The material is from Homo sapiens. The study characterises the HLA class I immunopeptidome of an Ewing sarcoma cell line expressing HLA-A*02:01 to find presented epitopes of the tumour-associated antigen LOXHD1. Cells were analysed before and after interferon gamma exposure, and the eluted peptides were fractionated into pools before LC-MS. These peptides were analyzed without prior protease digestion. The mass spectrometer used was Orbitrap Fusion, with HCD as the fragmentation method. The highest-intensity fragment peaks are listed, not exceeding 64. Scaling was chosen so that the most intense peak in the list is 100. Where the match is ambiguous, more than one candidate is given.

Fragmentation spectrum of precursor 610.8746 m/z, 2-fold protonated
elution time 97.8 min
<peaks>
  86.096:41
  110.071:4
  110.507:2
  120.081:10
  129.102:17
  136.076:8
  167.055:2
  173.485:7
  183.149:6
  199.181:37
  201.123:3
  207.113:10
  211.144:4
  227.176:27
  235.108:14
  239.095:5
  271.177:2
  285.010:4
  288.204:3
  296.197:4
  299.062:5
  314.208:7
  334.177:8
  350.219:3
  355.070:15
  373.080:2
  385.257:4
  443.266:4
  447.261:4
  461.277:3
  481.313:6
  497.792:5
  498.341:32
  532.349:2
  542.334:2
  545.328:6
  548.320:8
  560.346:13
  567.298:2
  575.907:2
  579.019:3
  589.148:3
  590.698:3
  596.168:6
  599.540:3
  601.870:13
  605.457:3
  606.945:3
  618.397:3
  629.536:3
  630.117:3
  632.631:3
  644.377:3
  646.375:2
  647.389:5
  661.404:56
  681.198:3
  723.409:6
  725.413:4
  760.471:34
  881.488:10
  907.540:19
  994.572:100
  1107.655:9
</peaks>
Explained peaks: y8+ at 994.57; y5+ at 661.40; L/I immonium at 86.10; a2+ at 199.18; y6+ at 760.47; y4+ at 498.34; b2+ at 227.18; y7+ at 907.54; internal SF at 235.11; parent-H2O++ at 601.87; b5+ at 560.35; internal SF-CO at 207.11; F immonium at 120.08; y9+ at 1107.66; internal SFV at 334.18; Y immonium at 136.08; b3+ at 314.21; b9++ at 545.33; b6+ at 723.41; internal PI-CO at 183.15; y4-NH3+ at 481.31; y8++ at 497.79; internal LSFV at 447.26; b4-H2O+ at 443.27; b3-H2O+ at 296.20; internal PI at 211.14; y2+ at 288.20; y5-NH3+ at 644.38; b4+ at 461.28; internal LS at 201.12; a5+ at 532.35; b5-H2O+ at 542.33; y2-NH3+ at 271.18
Top hit: ILSFVYPIRL - 99%
PTMs: none | Error: +1.4 ppm | Intensity explained: 78% | Backbone bonds with an ion: 8 of 9 | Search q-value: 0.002 | Protein match: Long-chain fatty acid transport protein 4 (SLC27A4, Q6P1M0) | Location: 409-418